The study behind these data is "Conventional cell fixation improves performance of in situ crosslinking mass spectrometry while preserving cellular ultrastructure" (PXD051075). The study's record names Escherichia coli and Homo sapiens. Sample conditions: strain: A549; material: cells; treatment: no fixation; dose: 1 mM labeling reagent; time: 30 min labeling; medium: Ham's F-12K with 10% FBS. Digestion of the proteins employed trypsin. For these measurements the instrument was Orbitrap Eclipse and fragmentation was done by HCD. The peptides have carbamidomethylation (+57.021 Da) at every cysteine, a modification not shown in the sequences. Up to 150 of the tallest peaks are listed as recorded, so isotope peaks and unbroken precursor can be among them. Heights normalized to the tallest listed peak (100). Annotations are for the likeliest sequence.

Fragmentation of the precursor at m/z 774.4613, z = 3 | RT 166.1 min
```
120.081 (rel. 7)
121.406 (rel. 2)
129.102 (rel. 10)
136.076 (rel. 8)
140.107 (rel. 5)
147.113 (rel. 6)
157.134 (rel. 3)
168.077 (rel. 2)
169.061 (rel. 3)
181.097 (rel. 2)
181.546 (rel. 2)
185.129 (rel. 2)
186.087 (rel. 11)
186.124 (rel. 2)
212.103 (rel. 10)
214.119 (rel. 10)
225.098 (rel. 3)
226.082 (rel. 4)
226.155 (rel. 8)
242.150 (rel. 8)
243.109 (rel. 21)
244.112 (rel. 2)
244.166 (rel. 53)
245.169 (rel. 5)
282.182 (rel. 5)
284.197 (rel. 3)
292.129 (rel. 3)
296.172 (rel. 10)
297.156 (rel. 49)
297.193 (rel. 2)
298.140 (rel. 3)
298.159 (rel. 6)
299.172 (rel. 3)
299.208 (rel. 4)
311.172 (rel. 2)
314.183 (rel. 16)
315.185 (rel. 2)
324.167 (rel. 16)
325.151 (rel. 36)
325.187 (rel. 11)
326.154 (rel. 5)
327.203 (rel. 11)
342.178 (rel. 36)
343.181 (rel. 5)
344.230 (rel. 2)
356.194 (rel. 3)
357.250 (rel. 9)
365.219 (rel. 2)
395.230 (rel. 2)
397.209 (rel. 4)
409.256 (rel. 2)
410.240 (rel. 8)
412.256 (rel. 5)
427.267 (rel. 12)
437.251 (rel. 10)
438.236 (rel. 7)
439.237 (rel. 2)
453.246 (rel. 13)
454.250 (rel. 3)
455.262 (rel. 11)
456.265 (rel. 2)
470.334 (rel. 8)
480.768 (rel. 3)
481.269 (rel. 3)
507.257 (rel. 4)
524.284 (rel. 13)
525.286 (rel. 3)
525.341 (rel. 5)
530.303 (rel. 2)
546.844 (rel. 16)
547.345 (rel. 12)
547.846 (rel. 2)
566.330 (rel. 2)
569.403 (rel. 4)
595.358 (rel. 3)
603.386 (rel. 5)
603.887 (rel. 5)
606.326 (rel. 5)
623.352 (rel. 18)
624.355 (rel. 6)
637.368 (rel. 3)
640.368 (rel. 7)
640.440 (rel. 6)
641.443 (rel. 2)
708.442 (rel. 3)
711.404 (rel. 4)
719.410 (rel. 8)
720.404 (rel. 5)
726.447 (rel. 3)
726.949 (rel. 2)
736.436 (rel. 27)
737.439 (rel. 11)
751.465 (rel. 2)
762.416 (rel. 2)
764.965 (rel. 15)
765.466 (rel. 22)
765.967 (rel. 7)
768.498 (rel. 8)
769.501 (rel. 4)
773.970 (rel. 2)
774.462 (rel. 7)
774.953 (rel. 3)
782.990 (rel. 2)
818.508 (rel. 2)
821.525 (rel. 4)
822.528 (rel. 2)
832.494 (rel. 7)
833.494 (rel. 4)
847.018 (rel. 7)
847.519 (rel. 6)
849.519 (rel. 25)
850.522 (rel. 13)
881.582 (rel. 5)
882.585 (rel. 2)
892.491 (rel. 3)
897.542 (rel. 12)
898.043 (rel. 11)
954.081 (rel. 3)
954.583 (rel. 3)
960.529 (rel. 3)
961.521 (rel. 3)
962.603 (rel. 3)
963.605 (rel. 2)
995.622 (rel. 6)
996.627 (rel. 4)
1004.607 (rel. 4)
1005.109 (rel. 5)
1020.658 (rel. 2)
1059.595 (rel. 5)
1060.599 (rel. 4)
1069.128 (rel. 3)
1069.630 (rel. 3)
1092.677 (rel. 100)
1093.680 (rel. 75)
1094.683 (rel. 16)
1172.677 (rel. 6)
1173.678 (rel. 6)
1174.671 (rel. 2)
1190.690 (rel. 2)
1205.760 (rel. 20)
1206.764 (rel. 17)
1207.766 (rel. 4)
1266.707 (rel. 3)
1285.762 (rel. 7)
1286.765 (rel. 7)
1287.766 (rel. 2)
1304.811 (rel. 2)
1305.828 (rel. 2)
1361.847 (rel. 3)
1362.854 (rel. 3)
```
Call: unassigned